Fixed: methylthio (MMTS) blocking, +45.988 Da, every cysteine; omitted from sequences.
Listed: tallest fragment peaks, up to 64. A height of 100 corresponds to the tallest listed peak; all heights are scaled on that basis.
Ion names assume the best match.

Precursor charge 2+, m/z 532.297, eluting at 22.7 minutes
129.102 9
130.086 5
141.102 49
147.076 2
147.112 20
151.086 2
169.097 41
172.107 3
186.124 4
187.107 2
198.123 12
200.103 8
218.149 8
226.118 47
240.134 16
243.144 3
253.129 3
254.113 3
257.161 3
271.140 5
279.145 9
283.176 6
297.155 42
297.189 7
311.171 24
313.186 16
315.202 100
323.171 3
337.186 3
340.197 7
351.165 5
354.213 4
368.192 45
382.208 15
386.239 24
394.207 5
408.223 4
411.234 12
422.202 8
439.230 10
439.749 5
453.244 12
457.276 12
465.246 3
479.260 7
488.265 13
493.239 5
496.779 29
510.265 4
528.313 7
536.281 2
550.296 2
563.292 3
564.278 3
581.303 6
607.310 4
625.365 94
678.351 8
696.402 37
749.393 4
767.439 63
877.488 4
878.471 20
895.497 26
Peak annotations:
| m/z | ion |
|---|---|
| 315.20 | y3 |
| 625.37 | y7 |
| 767.44 | y9 |
| 141.10 | a2 |
| 226.12 | int PQ |
| 368.19 | b4 |
| 297.16 | b3 |
| 169.10 | b2 |
| 696.40 | y8 |
| 496.78 | y11^2 |
| 895.50 | y10 |
| 311.17 | int AAPA |
| 386.24 | y4 |
| 147.11 | y1 |
| 878.47 | y10-NH3 |
| 240.13 | int AAP |
| 313.19 | y7^2 |
| 488.27 | y11-NH3^2 |
| 198.12 | int PQ-CO |
| 457.28 | y5 |
| 411.23 | a5 |
| 439.23 | b5 |
| 279.15 | b3-H2O |
| 129.10 | y1-H2O |
| 678.35 | b8 |
| 218.15 | y2 |
| 422.20 | b5-NH3 |
| 200.10 | int QA |
| 297.19 | y3-H2O |
| 479.26 | int PAAAPA |
| 340.20 | a4 |
| 528.31 | y6 |
| 130.09 | y1-NH3 |
| 271.14 | int QAA |
| 351.17 | b4-NH3 |
| 749.39 | b9 |
| 408.22 | int PAAAP |
| 172.11 | int QA-CO |
| 465.25 | int PQAAP |
| 536.28 | b6 |
| 151.09 | b2-H2O |
Peptide: APQAAPAAAPAK
Est. probability: 99%
Modified residues: none | Elemental formula: C47H78N14O14 | Calculated mass: 1062.5822 Da | Share of listed intensity explained: 89% | Backbone bonds with an ion: 11 of 11 | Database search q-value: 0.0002 | Precursor neutral mass: 1062.579 Da | Termini: one end was not made by the enzyme

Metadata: This one is from Marchantia polymorpha. Enzyme used for proteolysis: trypsin. Mass spectrometer: Orbitrap Exploris 480. Fragmentation method: HCD.